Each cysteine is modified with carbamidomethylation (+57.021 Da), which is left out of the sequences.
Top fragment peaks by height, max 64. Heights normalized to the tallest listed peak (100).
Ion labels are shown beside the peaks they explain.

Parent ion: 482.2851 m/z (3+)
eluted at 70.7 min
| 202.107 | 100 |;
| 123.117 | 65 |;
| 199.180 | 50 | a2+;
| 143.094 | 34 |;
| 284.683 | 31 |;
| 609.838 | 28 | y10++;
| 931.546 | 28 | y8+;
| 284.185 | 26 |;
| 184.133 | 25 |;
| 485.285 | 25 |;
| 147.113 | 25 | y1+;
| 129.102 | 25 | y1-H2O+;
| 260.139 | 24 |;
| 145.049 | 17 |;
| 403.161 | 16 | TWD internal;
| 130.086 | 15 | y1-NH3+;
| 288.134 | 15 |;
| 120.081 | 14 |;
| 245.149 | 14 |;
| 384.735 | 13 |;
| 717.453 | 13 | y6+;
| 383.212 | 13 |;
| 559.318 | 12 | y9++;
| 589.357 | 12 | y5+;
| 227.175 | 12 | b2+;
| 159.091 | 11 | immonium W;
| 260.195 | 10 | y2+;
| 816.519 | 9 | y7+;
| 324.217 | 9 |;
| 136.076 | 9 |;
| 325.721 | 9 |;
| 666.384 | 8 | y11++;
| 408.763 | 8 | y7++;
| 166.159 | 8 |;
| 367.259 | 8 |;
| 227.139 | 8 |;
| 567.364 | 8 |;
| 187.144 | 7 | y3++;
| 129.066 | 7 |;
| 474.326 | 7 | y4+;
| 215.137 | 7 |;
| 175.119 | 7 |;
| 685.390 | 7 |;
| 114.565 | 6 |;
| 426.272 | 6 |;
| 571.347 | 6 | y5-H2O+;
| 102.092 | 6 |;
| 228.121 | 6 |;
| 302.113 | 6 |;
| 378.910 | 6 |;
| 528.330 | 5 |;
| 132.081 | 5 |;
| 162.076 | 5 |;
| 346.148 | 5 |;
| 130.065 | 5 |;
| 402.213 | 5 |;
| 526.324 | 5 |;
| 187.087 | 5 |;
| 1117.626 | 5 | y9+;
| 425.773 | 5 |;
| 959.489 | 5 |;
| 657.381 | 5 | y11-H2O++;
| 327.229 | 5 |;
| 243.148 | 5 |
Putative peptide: LLTWDVKDTLIK (confidence 0.99)
Modified residues: none
Elemental formula: C68H113N15O19
Calculated mass: 1443.8337 Da
Mass error: -0.2 ppm
Backbone bonds with an ion: 11 of 11
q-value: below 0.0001
Source protein: Haloacid dehalogenase-like hydrolase domain-containing protein 3 (Hdhd3, Q9CYW4)
Order taken from the database: none

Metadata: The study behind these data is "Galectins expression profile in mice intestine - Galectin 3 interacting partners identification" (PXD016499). Species: Mus musculus. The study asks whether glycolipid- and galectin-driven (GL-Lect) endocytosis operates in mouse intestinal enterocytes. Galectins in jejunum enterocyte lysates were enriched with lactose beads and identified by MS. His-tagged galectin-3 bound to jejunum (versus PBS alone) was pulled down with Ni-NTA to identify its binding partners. Experimental condition: strain: C57BL/6; material: jejunum enterocytes. Proteins were digested with trypsin. Fragment ions were generated by HCD.